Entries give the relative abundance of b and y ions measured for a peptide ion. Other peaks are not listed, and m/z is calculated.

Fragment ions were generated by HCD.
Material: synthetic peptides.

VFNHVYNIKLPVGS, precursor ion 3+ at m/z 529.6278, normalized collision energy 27
106.050	80	y1+
163.071	100	y2+
247.144	11	b2+
359.193	22	y4+
437.714	10	b7++
472.277	13	y5+
498.246	17	b4+
597.314	34	b5+
600.372	33	y6+
613.848	11	y11++
614.846	36	b10++
663.372	39	b11++
670.870	24	y12++
712.906	60	b12++
741.417	26	b13++
744.404	33	y13++
760.378	16	b6+
827.499	6	y8+
874.421	28	b7+
987.505	52	b8+
990.562	8	y9+
1228.684	8	b10+

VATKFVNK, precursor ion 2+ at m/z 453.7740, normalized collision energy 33
147.113	100	y1+
171.113	54	b2+
261.156	40	y2+
318.197	6	y5++
360.224	26	y3+
368.721	38	y6++
404.240	53	y7++
507.293	69	y4+
547.324	17	b5+
635.388	37	y5+
736.435	63	y6+
807.472	62	y7+

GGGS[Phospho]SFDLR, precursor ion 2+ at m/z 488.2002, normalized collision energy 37
115.050	13	b2+
172.072	4	b3+
175.119	15	y1+
275.653	3	y4++
288.203	100	y2+
403.230	31	y3+
550.298	32	y4+
637.330	16	y5+

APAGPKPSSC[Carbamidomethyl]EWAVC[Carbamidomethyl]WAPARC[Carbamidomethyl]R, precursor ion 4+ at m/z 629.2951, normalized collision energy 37
169.097	36	b2+
175.119	16	y1+
240.134	11	b3+
297.156	7	b4+
330.174	9	y5++
335.150	5	y2+
365.693	11	y6++
458.732	21	y7++
522.303	5	b6+
538.747	42	y8++
541.750	2	b11++
588.282	62	y9++
623.800	95	y10++
634.790	3	b12++
659.341	14	y5+
664.959	3	y16+++
706.388	3	b8+
707.657	3	y17+++
716.840	77	y11++
730.378	7	y6+
759.015	4	y19+++
781.361	28	y12++
782.694	9	y20+++
793.420	6	b9+
815.045	3	y21+++
861.377	11	y13++
904.893	7	y14++
916.457	4	y7+
948.409	14	y15++
953.451	8	b10+
996.935	100	y16++
1012.461	3	b19++
1076.488	4	y8+
1082.494	18	b11+
1090.512	4	b20++

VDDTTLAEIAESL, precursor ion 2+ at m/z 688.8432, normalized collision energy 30
132.102	45	y1+
215.103	11	b2+
219.134	100	y2+
330.130	9	b3+
348.177	10	y3+
419.214	12	y4+
431.177	6	b4+
532.225	4	b5+
532.298	12	y5+
645.309	10	b6+
661.340	3	y6+
716.346	11	b7+
845.389	29	b8+
958.473	9	b9+
1029.510	4	b10+

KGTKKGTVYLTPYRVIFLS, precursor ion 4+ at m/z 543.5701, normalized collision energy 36
106.050	100	y1+
186.124	3	b2+
219.134	17	y2+
287.171	2	b3+
366.202	1	y3+
400.753	12	b8++
415.266	6	b4+
482.285	27	b9++
531.975	16	b14+++
538.827	39	b10++
564.998	33	b15+++
589.351	34	b11++
602.693	38	b16+++
637.877	2	b12++
651.716	7	b17+++
701.430	2	b7+
797.459	4	b14++
800.499	7	b8+
846.993	22	b15++
903.535	40	b16++
963.562	9	b9+
977.070	31	b17++
994.572	2	y8+
1076.646	3	b10+
1177.694	2	b11+

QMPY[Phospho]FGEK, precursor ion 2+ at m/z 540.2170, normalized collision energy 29
147.113	8	y1+
260.106	7	b2+
333.177	4	y3+
410.667	100	y6++
476.188	1	y7++
480.245	9	y4+
723.275	6	y5+
820.328	90	y6+
951.368	2	y7+

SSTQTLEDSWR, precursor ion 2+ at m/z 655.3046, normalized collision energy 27
175.071	12	b2+
175.119	8	y1+
276.119	3	b3+
361.198	6	y2+
403.196	1	y6++
404.178	6	b4+
448.230	21	y3+
505.225	12	b5+
517.749	6	y8++
563.257	32	y4+
568.273	13	y9++
618.309	3	b6+
692.300	71	y5+
747.352	1	b7+
805.384	63	y6+
862.379	1	b8+
906.432	100	y7+
1034.490	23	y8+
1135.538	10	y9+